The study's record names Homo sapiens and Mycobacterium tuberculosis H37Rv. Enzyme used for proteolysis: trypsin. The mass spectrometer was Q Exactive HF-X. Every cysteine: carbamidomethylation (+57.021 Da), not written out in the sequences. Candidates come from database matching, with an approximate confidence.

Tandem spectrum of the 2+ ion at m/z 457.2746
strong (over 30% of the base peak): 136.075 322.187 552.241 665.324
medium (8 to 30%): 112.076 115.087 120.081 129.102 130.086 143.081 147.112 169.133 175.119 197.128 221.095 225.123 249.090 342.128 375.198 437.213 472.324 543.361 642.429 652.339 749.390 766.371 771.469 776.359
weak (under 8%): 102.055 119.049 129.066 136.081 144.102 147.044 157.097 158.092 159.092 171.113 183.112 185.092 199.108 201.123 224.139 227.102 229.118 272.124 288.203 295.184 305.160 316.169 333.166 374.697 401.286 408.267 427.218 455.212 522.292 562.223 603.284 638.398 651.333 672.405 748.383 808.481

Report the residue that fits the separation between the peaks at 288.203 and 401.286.
The gap amounts to 113.083; the matching residue is leucine or isoleucine (L/I) at residue mass 113.084.

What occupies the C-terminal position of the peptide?
It is arginine (R).

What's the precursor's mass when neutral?
Neutral mass = 2 × (m/z − 1.00728) = 912.535 Da.

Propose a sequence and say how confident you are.
AAEVAALLR (confidence 90%)

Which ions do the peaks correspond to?
immonium E = 102.055, a(2)+ = 115.087, b(2)+ = 143.081, y(1)-NH3+ = 158.092, y(1)+ = 175.119, b(3)+ = 272.124, y(2)+ = 288.203, y(3)+ = 401.286, y(4)+ = 472.324, y(5)+ = 543.361, y(6)+ = 642.429, y(7)+ = 771.469